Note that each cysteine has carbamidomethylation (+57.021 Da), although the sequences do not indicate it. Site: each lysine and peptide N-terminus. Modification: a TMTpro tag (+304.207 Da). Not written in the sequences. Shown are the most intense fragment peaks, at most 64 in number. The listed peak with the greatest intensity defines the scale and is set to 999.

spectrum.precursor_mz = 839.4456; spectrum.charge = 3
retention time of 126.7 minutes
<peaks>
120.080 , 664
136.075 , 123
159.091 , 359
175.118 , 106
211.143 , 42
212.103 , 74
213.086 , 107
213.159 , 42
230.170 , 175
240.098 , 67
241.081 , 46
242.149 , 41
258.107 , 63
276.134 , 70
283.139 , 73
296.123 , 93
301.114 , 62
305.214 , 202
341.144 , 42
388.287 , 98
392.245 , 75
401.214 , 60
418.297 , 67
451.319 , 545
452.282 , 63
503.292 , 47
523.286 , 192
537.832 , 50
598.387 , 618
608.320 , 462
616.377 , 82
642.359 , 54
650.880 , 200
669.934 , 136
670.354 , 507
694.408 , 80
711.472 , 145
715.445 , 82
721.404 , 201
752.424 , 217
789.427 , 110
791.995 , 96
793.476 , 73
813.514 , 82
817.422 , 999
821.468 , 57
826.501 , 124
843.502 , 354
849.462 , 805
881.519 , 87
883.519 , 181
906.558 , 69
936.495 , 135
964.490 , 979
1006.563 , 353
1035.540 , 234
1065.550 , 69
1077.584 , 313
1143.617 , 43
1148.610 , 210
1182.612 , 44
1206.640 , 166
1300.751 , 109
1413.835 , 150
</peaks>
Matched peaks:
y1 175.118
y4 503.292
y5 616.377
y6 715.445
y8 843.502
y9 1006.563
y11 1206.640
b3 608.320
b4 721.404
b5 849.462
b6 1035.540
b7 1182.612
a5 821.468
immonium F 120.080
immonium Y 136.075
immonium W 159.091
intact tag 305.214
Proposed sequence: TSDIQWFQEAYGAVIQTVR
Confidence: 99%
Alternative assignments: nothing close
Modified residues: only the fixed ones
Chemical formula: C108[13C]7H175N27[15N]2O34
Precursor mass error: +4.7 ppm
Intensity explained: 35%
Source protein: Phosphomevalonate kinase (Pmvk, Q9D1G2)
Location: 112-130
Organism: Mus musculus
Neutral mass: 2515.315 Da
Order not fixed by the main ion series: T1-D3, E9-A10, G12-A13, Q16-V18

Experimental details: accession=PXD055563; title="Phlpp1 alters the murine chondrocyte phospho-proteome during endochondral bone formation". The sample derives from Mus musculus. The sample: material: chondrocytes; extract: total protein (unenriched); fraction: 10. Protease used: trypsin. Data acquired on Orbitrap Fusion Lumos.